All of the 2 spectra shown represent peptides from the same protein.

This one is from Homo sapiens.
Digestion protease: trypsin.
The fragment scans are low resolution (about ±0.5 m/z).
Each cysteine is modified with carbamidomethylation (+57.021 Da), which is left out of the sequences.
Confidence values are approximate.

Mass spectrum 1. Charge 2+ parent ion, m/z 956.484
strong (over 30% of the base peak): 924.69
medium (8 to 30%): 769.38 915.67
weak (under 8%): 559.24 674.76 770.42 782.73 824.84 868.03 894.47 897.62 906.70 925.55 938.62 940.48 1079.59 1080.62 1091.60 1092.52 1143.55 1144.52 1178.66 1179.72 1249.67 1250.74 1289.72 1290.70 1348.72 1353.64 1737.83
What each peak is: [(559.24, "y5"), (769.38, "y7 +PL"), (1091.60, "y10 +HGK"), (1178.66, "y11 +S"), (1249.67, "y12 +A"), (1143.55, "b11"), (1353.64, "b13 +PL"), (1737.83, "b17"), (940.48, "b9-H2O"), (770.42, "y7 isotope"), (1092.52, "y10 isotope"), (1144.52, "b11 isotope"), (1179.72, "y11 isotope"), (1250.74, "y12 isotope")]
Call: ISM[Oxidation]SEVASHGKPLPSAER
Assignment confidence: 0.99
Runners-up: none found

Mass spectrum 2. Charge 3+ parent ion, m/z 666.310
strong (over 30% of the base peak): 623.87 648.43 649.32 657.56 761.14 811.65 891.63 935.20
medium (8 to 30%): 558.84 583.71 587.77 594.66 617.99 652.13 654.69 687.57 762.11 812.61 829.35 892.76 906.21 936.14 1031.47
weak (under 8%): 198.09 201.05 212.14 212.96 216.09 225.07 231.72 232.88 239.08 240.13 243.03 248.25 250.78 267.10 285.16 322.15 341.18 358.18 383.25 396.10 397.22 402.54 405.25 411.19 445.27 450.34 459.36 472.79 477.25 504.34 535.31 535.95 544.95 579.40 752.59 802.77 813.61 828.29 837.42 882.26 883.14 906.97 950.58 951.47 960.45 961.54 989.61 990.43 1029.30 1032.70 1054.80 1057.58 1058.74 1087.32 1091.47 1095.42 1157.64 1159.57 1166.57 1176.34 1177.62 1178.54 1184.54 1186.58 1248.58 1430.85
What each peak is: [(322.15, "y2 +FR"), (450.34, "y3 +K"), (579.40, "y4 +E"), (411.19, "y6++ +EL"), (950.58, "y7 +E"), (583.71, "y9++ +SQ"), (652.13, "y10++ +H"), (687.57, "y11++ +A"), (761.14, "y12++ +F"), (811.65, "y13++ +T"), (891.63, "y14++ +C"), (594.66, "y14+++"), (935.20, "y15++ +S"), (623.87, "y15+++"), (477.25, "b5"), (358.18, "b4-H2O"), (829.35, "b15-H2O++"), (617.99, "y15-H2O+++ or y15-NH3+++"), (951.47, "y7 isotope")]
Call: GASCTFAHSQEELEKFR
Assignment confidence: 0.99
Runners-up: none found

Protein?
Roquin-1 (RC3H1, Q5TC82).

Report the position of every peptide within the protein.
GASCTFAHSQEELEKFR (431-447), ISMSEVASHGKPLPSAER (946-963).

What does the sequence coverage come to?
35 of 1133 residues covered (3%).